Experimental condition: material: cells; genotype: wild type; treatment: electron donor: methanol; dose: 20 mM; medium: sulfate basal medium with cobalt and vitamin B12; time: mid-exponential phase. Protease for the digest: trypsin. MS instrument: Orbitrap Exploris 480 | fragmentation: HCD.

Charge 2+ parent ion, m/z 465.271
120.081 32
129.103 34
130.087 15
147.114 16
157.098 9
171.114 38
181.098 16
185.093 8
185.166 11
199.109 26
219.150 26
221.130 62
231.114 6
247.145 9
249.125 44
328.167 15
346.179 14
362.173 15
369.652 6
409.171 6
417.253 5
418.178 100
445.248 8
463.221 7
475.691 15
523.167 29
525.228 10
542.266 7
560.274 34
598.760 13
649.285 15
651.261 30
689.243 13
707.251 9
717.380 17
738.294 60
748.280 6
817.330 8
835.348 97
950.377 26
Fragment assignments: 147.114 -> y1, 717.380 -> y6, 129.103 -> y1-H2O, 130.087 -> y1-NH3, 185.166 -> a2
Best candidate: LVAEQELK
P(correct): 90%
Calculated mass: 928.5229 Da
Explained intensity: 10%
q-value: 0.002
From protein: Uncharacterized protein (C3Y92_04595, A0A4P6HYW9)